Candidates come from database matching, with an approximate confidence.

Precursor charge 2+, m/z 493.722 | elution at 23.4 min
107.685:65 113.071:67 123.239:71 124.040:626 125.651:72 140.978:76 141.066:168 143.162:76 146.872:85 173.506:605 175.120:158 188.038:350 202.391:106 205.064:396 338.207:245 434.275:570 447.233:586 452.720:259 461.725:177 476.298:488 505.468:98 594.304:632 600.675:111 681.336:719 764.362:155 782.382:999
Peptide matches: {"GM(+15.99)TSFGSQR": "99%"}
PTMs: oxidation on M2
Formula: C39H63N13O15S
Explained intensity: 48%
Backbone bonds with an ion: 5 of 8
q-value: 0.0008
Protein match: Transgelin (MEDL_50287, A0A8S3UAI8)
Position in protein: 377-385
Protein's organism: Mytilus edulis
Observed mass: 985.429 Da
Annotated peaks:
175.120 y1
447.233 y4
594.304 y5
681.336 y6
782.382 y7
205.064 b2
141.066 b2-64
461.725 precursor-64^2

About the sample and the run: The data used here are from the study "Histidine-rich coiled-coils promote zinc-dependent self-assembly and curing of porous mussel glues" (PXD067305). The specimen is from Mytilus edulis. Proteins were digested with trypsin. Run on Orbitrap Fusion.